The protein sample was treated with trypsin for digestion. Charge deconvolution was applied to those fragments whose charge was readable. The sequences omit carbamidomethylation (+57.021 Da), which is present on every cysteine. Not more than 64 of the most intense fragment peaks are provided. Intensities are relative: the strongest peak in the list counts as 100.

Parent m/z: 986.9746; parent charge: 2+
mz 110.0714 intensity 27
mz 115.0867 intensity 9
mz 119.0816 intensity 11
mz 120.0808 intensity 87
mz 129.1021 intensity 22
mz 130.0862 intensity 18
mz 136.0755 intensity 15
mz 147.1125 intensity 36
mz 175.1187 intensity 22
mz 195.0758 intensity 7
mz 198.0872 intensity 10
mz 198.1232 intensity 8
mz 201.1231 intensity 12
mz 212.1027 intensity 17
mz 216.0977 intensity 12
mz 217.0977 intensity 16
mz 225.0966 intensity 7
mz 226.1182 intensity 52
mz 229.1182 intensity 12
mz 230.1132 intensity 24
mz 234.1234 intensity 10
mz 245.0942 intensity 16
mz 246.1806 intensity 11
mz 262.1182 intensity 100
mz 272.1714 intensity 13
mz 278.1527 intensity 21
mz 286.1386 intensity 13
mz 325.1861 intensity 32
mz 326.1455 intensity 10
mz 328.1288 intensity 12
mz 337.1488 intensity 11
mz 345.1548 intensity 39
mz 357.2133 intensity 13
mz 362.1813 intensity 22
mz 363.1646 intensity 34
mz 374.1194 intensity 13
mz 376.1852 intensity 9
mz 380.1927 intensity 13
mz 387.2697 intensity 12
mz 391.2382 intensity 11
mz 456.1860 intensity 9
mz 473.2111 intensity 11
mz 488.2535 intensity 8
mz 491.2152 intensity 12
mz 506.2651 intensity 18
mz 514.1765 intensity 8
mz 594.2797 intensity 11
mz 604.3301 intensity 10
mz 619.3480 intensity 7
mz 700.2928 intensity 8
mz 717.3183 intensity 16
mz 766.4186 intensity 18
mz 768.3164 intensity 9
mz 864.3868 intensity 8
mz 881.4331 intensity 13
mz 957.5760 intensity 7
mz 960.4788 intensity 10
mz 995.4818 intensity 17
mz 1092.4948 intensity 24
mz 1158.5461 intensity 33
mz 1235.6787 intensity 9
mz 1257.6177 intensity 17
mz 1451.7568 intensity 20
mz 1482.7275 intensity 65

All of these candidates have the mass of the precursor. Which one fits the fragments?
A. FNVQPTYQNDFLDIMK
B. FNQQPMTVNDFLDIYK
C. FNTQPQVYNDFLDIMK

C, namely FNTQPQVYNDFLDIMK.

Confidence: 99%
Ions assigned: 262.1182 b2, 120.0808 Imm-F, 1482.7275 y12, 226.1182 int QP, 345.1548 b3-H2O, 147.1125 y1, 363.1646 b3, 1158.5461 y9, 325.1861 int PQV, 230.1132 int TQ, 1092.4948 b9, 129.1021 y1-H2O, 278.1527 y2, 130.0862 y1-NH3, 766.4186 y6, 506.2651 y4, 995.4818 y8, 1257.6177 y10, 212.1027 int TQ-H2O, 717.3183 int PQVYND, 245.0942 b2-NH3, 136.0755 Imm-Y, 881.4331 y7, 229.1182 int LD, 201.1231 int LD-CO, 491.2152 b4, 216.0977 int NT, 391.2382 y3, 473.2111 b4-H2O, 234.1234 a2, 198.0872 int NT-H2O, 376.1852 int DFL, 488.2535 y4-H2O, 198.1232 int QP-CO, 619.3480 y5